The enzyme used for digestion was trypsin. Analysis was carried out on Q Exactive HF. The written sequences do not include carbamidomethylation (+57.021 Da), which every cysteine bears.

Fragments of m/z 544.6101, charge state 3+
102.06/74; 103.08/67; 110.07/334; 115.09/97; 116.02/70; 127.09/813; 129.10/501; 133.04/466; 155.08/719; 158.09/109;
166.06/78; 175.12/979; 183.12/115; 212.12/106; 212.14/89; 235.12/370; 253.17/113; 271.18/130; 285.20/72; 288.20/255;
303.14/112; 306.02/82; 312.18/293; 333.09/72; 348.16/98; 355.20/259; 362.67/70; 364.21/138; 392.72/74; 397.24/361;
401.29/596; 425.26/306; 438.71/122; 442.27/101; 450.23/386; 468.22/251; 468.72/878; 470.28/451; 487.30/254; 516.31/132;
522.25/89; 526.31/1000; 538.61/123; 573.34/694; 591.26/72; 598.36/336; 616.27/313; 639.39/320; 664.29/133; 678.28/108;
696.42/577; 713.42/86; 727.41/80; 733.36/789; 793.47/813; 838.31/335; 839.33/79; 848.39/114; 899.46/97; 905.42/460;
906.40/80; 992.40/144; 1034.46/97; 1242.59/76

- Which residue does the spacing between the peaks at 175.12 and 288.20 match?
  Here the gap is 113.08, a match for leucine or isoleucine (L/I) with its residue mass of 113.08.

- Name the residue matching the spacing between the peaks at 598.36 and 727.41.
  The gap is 129.05, which matches glutamate (E), residue mass 129.04.

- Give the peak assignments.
  E immonium at 102.06, b2-NH3++ at 127.09, C(cam) immonium at 133.04, y1-NH3 at 158.09, y1 at 175.12, b2-NH3 at 253.17, y2-NH3 at 271.18, y2 at 288.20, int(GDC) at 333.09, b6-H2O++ at 355.20, b6++ at 364.21, b7++ at 392.72, y3 at 401.29, b8++ at 450.23, b4 at 470.28, y4 at 516.31, precursor-H2O+++ at 538.61, y5 at 573.34, b5 at 598.36, b11++ at 616.27, b6 at 727.41, y6 at 733.36, y7 at 848.39, b8 at 899.46, y8 at 905.42, y9 at 1034.46

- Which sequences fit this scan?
  IREAKEGDCGDILR (0.99)

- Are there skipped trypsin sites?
  Count: 2. Location: after R2 and K5.

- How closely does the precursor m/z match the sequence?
  Calculated m/z 544.6105 implies an error of -0.8 ppm.

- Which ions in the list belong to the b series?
  b4, b5, b6, b7, b8 and b11.

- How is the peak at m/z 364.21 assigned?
  The ion observed at m/z 364.21 is b6++. It represents the first 6 residues (IREAKE), charge 2+.